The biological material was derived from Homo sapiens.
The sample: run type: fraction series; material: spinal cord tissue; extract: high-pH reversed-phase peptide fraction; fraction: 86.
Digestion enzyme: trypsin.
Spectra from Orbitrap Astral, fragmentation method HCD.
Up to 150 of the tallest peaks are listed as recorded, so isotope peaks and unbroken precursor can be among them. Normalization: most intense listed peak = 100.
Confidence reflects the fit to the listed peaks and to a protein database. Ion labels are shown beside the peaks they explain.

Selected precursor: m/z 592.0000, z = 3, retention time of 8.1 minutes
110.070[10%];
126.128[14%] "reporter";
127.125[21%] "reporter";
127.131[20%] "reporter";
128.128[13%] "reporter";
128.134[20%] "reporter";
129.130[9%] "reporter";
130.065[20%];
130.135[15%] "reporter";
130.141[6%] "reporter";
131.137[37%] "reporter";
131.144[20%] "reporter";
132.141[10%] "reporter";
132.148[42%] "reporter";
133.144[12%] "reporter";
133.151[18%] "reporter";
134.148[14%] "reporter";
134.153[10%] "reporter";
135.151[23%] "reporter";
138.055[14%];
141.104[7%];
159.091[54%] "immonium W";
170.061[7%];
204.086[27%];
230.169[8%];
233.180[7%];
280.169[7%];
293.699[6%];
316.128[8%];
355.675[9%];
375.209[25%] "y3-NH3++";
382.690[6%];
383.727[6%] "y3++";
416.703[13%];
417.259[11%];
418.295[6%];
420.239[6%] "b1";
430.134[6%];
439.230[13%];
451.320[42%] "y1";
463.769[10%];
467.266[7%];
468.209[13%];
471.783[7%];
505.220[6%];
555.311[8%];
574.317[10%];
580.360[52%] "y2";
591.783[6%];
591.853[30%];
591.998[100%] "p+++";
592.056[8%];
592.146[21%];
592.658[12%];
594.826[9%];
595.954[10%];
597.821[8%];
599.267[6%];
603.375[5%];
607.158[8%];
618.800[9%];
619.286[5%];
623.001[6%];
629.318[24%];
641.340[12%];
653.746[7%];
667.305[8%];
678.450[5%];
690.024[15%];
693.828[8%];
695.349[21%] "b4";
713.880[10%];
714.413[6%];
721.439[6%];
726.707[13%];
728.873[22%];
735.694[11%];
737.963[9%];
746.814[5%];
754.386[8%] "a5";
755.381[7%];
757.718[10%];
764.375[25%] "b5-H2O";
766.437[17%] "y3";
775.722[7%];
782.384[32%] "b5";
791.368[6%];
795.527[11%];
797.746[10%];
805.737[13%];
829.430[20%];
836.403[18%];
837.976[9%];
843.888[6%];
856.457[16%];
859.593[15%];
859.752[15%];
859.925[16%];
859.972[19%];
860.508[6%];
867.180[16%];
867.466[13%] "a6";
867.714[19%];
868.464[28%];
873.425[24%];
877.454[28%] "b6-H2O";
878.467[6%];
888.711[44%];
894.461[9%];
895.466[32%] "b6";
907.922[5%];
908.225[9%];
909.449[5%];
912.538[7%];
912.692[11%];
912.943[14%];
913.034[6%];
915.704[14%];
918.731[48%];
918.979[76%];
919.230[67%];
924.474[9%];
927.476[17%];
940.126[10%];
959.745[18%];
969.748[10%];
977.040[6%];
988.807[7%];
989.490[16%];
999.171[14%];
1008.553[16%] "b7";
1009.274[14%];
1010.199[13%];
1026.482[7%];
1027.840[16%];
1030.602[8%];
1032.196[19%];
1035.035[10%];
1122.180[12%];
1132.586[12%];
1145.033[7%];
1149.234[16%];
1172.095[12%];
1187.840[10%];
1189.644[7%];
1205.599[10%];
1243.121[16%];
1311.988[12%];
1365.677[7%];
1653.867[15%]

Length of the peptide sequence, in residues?
It has 10 residues.

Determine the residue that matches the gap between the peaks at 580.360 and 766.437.
Subtraction gives 186.077, which matches the residue mass of tryptophan (W) (186.079).

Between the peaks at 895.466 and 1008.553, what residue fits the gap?
A difference of 113.087 is observed; it matches leucine or isoleucine (L/I), residue mass 113.084.

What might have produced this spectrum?
[TMTpro]-DSSTSLIWEK[TMTpro] 99%

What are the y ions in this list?
y1, y2 and y3.

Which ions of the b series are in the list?
b1, b4, b5, b6 and b7.

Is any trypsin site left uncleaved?
It has none.